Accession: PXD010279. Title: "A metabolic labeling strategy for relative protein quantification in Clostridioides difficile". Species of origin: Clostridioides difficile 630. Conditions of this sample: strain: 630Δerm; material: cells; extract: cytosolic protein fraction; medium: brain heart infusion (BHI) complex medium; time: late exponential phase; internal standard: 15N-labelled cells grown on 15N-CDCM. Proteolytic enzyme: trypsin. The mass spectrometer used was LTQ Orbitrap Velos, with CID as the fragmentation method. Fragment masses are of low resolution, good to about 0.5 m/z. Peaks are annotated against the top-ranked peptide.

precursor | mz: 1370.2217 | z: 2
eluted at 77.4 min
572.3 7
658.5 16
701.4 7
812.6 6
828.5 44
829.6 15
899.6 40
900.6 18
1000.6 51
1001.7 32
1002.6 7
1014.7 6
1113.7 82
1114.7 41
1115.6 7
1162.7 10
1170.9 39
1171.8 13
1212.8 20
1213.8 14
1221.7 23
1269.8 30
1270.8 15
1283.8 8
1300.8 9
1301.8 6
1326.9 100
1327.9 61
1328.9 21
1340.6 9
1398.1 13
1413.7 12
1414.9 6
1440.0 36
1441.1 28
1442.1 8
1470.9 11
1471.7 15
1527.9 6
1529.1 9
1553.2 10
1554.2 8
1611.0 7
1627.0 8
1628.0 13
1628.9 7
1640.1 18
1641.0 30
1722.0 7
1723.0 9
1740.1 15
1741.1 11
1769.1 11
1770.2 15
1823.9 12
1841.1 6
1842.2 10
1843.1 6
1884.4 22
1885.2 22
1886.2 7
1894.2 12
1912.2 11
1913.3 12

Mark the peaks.
- 1326.9: y14
- 1113.7: y11
- 1327.9: y14 iso1
- 1000.6: y10
- 828.5: y8
- 1114.7: y11 iso1
- 899.6: y9
- 1170.9: y23(2+)
- 1440.0: y15
- 1001.7: y10 iso1
- 1269.8: y13
- 1441.1: y15 iso1
- 1884.4: y19
- 1885.2: y19 iso1
- 1212.8: y12
- 1640.1: y17
- 900.6: y9 iso1
- 658.5: y6
- 829.6: y8 iso1
- 1770.2: y18 iso1
- 1740.1: b17
- 1270.8: y13 iso1
- 1213.8: y12 iso1
- 1913.3: b19 iso1
- 1413.7: b13
- 1823.9: b18-NH3
- 1894.2: b19-H2O
- 1769.1: y18
- 1741.1: b17 iso1
- 1912.2: b19
- 1470.9: b14
- 1553.2: y16
- 1723.0: b17-NH3
- 1300.8: b12
- 1554.2: y16 iso1
- 1627.0: b16
- 1283.8: b12-NH3
- 1722.0: b17-H2O
- 1414.9: b13 iso1
- 1527.9: b15
- 1841.1: b18
- 1301.8: b12 iso1

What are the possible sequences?
ANITPDMIDESLLGGVLTAGLGQNIAR, 99%